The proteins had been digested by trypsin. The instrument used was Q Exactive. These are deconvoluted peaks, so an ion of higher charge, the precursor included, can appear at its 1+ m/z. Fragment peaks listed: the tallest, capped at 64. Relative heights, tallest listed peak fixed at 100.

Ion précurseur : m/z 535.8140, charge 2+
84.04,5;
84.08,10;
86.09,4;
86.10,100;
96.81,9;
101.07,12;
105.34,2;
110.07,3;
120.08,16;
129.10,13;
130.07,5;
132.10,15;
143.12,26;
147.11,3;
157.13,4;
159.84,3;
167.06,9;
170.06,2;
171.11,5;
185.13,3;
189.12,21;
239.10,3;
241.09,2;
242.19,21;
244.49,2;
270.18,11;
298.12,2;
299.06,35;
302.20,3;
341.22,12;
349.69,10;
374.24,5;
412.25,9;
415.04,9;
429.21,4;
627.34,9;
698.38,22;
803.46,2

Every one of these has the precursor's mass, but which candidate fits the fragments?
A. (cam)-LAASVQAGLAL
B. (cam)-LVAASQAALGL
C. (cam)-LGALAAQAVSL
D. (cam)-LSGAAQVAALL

B, (cam)-LVAASQAALGL. The counts of b and y ions that match are 4 for A, 9 for B, 3 for C and 2 for D.

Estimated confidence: strong
Peaks accounted for: Imm-Q-17 = 84.04 | Imm-L/I = 86.10 | Imm-Q = 101.07 | y1 = 132.10 | a1 = 143.12 | AL-28 internal = 157.13 | b1 = 171.11 | AL internal = 185.13 | y2 = 189.12 | a2 = 242.19 | b2 = 270.18 | y3 = 302.20 | b3 = 341.22 | b4 = 412.25 | b6 = 627.34 | b7 = 698.38